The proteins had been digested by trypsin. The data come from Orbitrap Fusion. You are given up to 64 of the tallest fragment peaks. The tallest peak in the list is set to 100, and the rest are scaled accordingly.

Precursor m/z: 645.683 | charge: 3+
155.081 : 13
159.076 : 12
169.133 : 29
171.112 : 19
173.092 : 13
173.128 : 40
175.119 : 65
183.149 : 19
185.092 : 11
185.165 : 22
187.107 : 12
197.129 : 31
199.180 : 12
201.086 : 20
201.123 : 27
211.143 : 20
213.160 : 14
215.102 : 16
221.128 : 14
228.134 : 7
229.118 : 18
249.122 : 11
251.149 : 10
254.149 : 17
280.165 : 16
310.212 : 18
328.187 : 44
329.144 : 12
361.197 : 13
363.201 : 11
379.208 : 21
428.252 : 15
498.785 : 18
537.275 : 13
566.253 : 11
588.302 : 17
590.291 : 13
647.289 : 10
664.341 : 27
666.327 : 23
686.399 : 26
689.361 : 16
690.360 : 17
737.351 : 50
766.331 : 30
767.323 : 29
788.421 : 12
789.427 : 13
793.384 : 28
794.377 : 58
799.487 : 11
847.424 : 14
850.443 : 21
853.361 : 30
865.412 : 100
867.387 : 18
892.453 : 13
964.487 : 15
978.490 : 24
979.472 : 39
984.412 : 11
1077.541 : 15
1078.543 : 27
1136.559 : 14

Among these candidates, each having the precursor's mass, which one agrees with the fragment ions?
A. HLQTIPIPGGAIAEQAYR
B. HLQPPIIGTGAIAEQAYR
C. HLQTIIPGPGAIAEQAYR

Selected: B, HLQPPIIGTGAIAEQAYR. b and y ions matched in the spectrum: 8 for A, 11 for B and 8 for C.

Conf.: 99%
What each peak is:
- 175.119: y(1)
- 737.351: y(6)
- 686.399: b(6)
- 978.490: y(9)
- 666.327: y(5)
- 379.208: b(3)
- 850.443: y(7)
- 498.785: b(10)-H2O(2+)
- 1136.559: y(11)
- 361.197: b(3)-H2O
- 537.275: y(4)
- 329.144: internal-AEQ
- 799.487: b(7)
- 251.149: b(2)